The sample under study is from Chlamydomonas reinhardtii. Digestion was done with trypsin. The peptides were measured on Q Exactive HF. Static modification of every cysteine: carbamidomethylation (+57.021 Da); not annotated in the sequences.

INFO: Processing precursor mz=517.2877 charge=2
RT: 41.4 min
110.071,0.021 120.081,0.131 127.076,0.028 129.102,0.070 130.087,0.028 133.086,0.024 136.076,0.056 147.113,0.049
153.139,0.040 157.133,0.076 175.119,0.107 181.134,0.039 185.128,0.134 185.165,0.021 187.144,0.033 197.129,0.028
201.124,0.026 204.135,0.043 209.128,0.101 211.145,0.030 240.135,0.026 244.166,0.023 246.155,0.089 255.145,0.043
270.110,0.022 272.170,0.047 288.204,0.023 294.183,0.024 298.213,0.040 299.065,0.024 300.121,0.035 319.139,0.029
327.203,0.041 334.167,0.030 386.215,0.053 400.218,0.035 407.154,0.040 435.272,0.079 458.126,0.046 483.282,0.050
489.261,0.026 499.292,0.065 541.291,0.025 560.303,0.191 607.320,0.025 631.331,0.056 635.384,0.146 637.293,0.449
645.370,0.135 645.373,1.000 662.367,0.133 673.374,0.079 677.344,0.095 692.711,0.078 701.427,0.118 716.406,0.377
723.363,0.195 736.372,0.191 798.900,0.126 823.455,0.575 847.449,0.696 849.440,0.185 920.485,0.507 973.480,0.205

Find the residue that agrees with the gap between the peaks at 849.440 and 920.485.
Here the gap is 71.045, a match for alanine (A) with its residue mass of 71.037.

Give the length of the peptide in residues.
Residue count: 9.

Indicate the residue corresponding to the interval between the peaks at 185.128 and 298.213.
The distance between the peaks is 113.085, which fits the residue mass of leucine or isoleucine (L/I), 113.084.

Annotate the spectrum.
mz,ion
175.12,y1
246.16,y2
637.29,y5
849.44,y7
920.49,y8
185.13,b2
298.21,b3
157.13,a2
120.08,Imm-F

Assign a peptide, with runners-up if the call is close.
IALVFEDAR
Probability: 99%